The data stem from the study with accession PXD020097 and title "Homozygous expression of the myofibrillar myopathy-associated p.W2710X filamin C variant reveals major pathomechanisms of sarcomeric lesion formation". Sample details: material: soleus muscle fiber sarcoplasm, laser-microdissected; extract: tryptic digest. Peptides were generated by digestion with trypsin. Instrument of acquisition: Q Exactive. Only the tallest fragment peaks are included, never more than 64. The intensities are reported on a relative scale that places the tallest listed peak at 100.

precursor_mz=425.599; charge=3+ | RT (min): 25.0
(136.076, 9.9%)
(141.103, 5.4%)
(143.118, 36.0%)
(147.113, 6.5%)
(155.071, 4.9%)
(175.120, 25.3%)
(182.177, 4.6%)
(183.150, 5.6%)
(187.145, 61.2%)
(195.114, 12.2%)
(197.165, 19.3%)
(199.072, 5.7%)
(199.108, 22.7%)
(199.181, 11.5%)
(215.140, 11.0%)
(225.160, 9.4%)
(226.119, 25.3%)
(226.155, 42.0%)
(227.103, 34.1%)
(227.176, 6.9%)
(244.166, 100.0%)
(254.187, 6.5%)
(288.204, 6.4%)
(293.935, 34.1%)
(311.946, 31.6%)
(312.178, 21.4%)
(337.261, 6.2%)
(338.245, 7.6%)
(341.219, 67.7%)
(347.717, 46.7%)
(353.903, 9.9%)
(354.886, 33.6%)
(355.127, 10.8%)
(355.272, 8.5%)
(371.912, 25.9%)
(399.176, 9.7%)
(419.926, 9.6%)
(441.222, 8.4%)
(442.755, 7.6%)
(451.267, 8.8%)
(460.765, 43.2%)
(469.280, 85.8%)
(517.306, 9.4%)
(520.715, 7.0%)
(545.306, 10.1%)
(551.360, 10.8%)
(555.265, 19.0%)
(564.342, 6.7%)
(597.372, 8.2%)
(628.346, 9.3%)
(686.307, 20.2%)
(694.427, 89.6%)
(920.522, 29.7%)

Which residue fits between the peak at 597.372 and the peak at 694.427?
The gap comes to 97.055. The residue that fits is proline (P), residue mass 97.053.

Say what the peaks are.
- y1, 147.113
- y2, 244.166
- y4, 469.280
- y5, 597.372
- y6, 694.427
- y6²⁺, 347.717
- y8, 920.522
- y8²⁺, 460.765
- y9²⁺, 517.306
- b3, 355.272
- y2-H2O, 226.155
- y4-H2O, 451.267
- b2-NH3, 225.160
- b3-H2O, 337.261
- b3-NH3, 338.245
- b5-NH3, 564.342
- p-NH3³⁺, 419.926

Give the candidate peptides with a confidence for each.
KLLPEPKPQPK
Certainty: 0.99
Other contenders: none

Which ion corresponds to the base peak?
The peak at m/z 244.166 belongs to y2, i.e. the last 2 residues (PK), charge 1+.

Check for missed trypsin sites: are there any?
Missed cleavage count: 1; located after K1.

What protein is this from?
Titin (Ttn, A2ASS6), residues 12725 to 12735.